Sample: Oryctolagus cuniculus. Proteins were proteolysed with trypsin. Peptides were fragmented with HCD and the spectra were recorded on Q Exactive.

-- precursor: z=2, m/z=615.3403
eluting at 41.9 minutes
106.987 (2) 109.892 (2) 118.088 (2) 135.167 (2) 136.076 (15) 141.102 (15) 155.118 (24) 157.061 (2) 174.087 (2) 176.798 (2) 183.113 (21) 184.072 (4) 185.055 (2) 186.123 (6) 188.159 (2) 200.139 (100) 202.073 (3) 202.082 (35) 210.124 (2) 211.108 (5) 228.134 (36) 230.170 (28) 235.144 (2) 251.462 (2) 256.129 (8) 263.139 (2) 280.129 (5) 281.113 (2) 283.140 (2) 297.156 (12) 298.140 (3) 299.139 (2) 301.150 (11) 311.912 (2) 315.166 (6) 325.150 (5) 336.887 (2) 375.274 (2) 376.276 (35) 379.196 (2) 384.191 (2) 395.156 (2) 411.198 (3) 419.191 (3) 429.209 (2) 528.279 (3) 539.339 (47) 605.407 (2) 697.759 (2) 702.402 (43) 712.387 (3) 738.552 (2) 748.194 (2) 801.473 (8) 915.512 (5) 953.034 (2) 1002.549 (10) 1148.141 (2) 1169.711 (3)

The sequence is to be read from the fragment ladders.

Precursor neutral mass is 1228.666 Da (m/z 615.3403, charge state 2+).

Start at 19.018 (water plus a proton) and follow the y series from the C-terminus:
y1 376.276: +357.258 = K(+229.16)
y2 539.339: +163.063 = Y
y3 702.402: +163.063 = Y
y4 801.473: +99.071 = V
y5 915.512: +114.039 = N
y6 1002.549: +87.037 = S
Gap from the last y ion to MH+: 227.12 = maybe A + R, or L/I + N, or Q + V; order not shown

b ladder (N-terminus first), start = proton (1.007):
b2 228.134: +227.127 = maybe A + R, or L/I + N, or Q + V; order not shown
b3 315.166: +87.032 = S
b4 429.209: +114.043 = N
b5 528.279: +99.070 = V
Whole peptide (MH+, less water) minus the last b ion: 683.38 = residues left unassigned

Combined: {227.127}SNVYYK(tmt). These steps give only the mass of each gap.

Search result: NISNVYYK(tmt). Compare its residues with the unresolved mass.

The gap of 227.127 is NI, calculated 227.127.
Peptide mass: 1228.665 Da (calculated).

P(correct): 0.99
Labelled peaks: 200.139 = a2, 539.339 = y2, 702.402 = y3, 228.134 = b2, 202.082 = SN internal, 376.276 = y1, 230.170 = tag ion, 136.076 = immonium Y, 297.156 = b3-H2O, 301.150 = SNV internal, 1002.549 = y6, 801.473 = y4, 315.166 = b3, 211.108 = b2-NH3, 915.512 = y5, 184.072 = SN-H2O internal, 528.279 = b5, 298.140 = b3-NH3, 411.198 = b4-H2O, 283.140 = SNV-H2O internal, 429.209 = b4, 235.144 = VY-CO internal, 210.124 = b2-H2O, 263.139 = VY internal, 174.087 = SN-CO internal